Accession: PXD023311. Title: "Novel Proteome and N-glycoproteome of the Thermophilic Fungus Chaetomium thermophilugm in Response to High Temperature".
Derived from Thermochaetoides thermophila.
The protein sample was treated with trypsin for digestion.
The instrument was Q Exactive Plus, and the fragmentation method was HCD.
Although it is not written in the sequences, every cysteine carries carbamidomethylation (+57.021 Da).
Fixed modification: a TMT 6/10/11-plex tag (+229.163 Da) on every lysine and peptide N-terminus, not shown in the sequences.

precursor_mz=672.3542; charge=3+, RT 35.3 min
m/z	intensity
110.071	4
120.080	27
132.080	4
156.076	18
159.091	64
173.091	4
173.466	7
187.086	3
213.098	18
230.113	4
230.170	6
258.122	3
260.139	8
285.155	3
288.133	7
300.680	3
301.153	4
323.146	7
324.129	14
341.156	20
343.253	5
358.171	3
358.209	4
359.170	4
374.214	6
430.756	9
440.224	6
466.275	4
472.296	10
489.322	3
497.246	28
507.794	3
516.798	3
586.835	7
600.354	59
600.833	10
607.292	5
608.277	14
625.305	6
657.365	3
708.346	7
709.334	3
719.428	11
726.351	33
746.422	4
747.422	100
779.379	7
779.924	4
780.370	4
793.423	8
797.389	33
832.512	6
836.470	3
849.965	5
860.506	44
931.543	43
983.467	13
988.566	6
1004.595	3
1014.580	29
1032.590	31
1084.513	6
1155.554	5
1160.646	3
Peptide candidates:
* IEQFLATWATQGVQGH [very high, 99%]
Chemical formula: C89[13C]4H140N23[15N]O26; Monoisotopic mass: 2014.0475 Da; Error: -3.3 ppm; Share of listed intensity explained: 85%; Backbone bonds with an ion: 15 of 15; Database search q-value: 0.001; From protein: Kynureninase (BNA5, G0S6V5); Location: 84-99; Protein's organism: Chaetomium thermophilum; Neutral mass: 2014.041 Da; Specificity: one end was not made by the enzyme; Order not fixed by the main ion series: none
What each peak is:
110.071	4	Imm-H
120.080	27	Imm-F
132.080	4	unknown
156.076	18	y1
159.091	64	Imm-W
173.091	4	internal AT
173.466	7	unknown
187.086	3	unknown
213.098	18	y2
230.113	4	internal TQ
230.170	6	tag ion
258.122	3	internal WA
260.139	8	internal TW-CO
285.155	3	internal QGV
288.133	7	internal TW
300.680	3	unknown
301.153	4	unknown
323.146	7	y3-H2O
324.129	14	y3-NH3
341.156	20	y3
343.253	5	b1
358.171	3	internal ATQG
358.209	4	unknown
359.170	4	internal ATW
374.214	6	unknown
430.756	9	unknown
440.224	6	y4
466.275	4	unknown
472.296	10	b2
489.322	3	unknown
497.246	28	y5
507.794	3	unknown
516.798	3	unknown
586.835	7	unknown
600.354	59	b3
600.833	10	unknown
607.292	5	unknown
608.277	14	y6-NH3
625.305	6	y6
657.365	3	unknown
708.346	7	unknown
709.334	3	unknown
719.428	11	a4
726.351	33	y7
746.422	4	unknown
747.422	100	b4
779.379	7	y8-H2O
779.924	4	unknown
780.370	4	unknown
793.423	8	unknown
797.389	33	y8
832.512	6	a5
836.470	3	unknown
849.965	5	unknown
860.506	44	b5
931.543	43	b6
983.467	13	y9
988.566	6	unknown
1004.595	3	a7
1014.580	29	b7-H2O
1032.590	31	b7
1084.513	6	y10
1155.554	5	y11
1160.646	3	unknown